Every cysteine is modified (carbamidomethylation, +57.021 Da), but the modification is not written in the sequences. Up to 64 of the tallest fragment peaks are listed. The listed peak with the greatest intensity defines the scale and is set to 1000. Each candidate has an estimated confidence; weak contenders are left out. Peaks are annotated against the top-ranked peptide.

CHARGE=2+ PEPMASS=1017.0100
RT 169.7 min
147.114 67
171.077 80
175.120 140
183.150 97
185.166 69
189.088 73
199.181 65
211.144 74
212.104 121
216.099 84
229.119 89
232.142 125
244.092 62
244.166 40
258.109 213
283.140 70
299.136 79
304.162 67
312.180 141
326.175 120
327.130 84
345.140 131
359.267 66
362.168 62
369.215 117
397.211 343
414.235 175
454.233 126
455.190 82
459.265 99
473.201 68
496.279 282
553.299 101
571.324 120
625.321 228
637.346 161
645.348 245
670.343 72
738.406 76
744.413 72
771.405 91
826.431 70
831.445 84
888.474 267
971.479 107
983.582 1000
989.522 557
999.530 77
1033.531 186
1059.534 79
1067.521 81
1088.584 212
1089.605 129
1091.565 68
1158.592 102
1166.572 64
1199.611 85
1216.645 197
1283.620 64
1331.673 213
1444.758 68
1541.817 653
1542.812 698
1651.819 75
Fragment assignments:
  175.12 y1 +R
  232.14 y2 +G
  459.27 y4 +NL
  645.35 y5 +W
  744.41 y6 +V
  831.45 y7 +S
  888.47 y8 +G
  989.52 y9 +T
  1088.58 y10 +V
  1216.65 y11 +Q
  1331.67 y12 +D
  1444.76 y13 +L
  1541.82 y14 +P
  771.41 y14^2
  1199.61 y11-17
  826.43 y15-18^2
  258.11 b3-18
  345.14 b4-18
  473.20 b5-18
  454.23 internal QPLD
  553.30 internal PLDQV
  1542.81 y14 M+1
ID: SSTSQPLDQVTGSVWNLGR isolated at M+1
Est. probability: 0.90
PTMs: none
Elemental formula: C86H138N26O31
Intensity explained: 46%
Protein's organism: Homo sapiens
Neutral mass: 2032.005 Da (M+1 peak)
Order not shown by the fragments: S1-Q5, N16-L17

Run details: The biological material was derived from Homo sapiens. Conditions of this sample: material: colon mucosa biopsy (sigmoid); clinical group: healthy control; method: nanoLC C18, Q Exactive Plus, positive DDA, label-free. Fragmentation technique: HCD.